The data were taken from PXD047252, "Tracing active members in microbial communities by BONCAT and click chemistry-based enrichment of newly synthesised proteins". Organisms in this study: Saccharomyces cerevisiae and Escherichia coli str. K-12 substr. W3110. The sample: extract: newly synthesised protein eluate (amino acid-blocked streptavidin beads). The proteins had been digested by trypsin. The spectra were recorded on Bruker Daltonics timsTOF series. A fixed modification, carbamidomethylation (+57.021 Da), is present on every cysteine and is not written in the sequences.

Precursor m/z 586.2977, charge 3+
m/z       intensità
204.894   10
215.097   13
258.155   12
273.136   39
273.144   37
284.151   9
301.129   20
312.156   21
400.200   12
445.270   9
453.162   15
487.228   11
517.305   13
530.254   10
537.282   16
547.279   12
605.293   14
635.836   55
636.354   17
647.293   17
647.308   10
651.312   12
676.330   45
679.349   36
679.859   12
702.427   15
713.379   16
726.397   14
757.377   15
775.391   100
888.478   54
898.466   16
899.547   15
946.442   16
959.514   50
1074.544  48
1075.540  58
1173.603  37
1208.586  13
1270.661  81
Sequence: NWVSPVDAIVERDEK [near certain, 99%]
Modified residues: none | Molecular formula: C77H121N21O26 | Mass error: -4.5 ppm | Bonds covered: 10 of 14 | Source protein: Leucine--tRNA ligase (leuS, Q8XBN8) | Protein's organism: Escherichia coli | Neutral mass: 1755.871 Da
Assignments:
273.136: a2
301.129: b2
312.156: internal-PVD
400.200: b3
487.228: b4
530.254: y4-NH3
547.279: y4
635.836: y11^2+
676.330: y5
679.349: y12^2+
757.377: y6-H2O
775.391: y6
888.478: y7
959.514: y8
1074.544: y9
1075.540: y9 isotope
1173.603: y10
1270.661: y11